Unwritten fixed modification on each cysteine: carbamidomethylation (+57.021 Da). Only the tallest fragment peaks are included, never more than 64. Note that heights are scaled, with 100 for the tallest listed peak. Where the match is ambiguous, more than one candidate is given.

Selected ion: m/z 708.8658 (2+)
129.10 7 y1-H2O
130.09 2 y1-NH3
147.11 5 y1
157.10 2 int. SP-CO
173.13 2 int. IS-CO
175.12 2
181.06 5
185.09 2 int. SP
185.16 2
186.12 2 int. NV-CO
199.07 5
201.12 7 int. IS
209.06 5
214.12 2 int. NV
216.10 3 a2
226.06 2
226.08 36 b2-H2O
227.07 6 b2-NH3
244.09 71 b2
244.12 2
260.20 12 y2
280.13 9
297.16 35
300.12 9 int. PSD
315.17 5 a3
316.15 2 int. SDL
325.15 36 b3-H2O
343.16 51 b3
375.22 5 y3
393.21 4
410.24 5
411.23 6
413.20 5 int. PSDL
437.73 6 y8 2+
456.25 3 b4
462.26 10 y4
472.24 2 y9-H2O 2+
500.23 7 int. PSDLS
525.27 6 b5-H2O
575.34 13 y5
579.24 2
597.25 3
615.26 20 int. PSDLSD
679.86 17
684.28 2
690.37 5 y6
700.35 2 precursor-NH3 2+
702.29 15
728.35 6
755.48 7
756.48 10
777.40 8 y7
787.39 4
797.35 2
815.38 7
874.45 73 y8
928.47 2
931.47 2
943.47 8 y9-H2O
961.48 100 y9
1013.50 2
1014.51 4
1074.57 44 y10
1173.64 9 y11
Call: ENVISPSDLSDIK [secure]
Formula: C60H101N15O24 | Monoisotopic mass: 1415.7144 Da | Explained intensity: 78% | Species: Homo sapiens | Neutral mass: 1415.717 Da | Order not shown by the fragments: E1-N2

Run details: Sample source (organism): Homo sapiens. The technique used to fragment the peptides was HCD.